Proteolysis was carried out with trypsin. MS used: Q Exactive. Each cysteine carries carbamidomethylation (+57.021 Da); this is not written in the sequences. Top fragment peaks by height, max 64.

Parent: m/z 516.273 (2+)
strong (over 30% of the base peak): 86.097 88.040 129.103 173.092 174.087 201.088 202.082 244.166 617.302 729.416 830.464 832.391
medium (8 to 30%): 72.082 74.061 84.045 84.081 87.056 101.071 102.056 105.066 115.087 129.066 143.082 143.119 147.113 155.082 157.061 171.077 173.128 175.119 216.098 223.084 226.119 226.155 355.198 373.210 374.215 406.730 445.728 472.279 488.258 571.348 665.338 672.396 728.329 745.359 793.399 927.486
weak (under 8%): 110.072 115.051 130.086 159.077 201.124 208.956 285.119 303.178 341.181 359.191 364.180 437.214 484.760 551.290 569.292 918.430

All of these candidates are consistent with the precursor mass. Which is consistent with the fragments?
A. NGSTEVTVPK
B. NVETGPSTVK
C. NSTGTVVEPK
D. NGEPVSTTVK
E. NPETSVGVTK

Best fit: C
Matched ions (b and y): 3 for A, 1 for B, 9 for C, 1 for D and 1 for E.

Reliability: near certain, 99%
Identified fragments:
y(1) 147.11
y(2) 244.17
y(3) 373.21
y(4) 472.28
y(5) 571.35
y(6) 672.40
y(7) 729.42
y(8) 830.46
b(2) 202.08
y(1)-H2O 129.10
y(1)-NH3 130.09
y(2)-H2O 226.16
y(3)-H2O 355.20
y(8)-H2O++ 406.73
b(3)-H2O 285.12
a(1) 87.06
a(2) 174.09
internal TGTV 359.19
imm(V) 72.08
imm(T) 74.06
imm(E-H2O) 84.05
imm(K-NH3) 84.08
imm(E) 102.06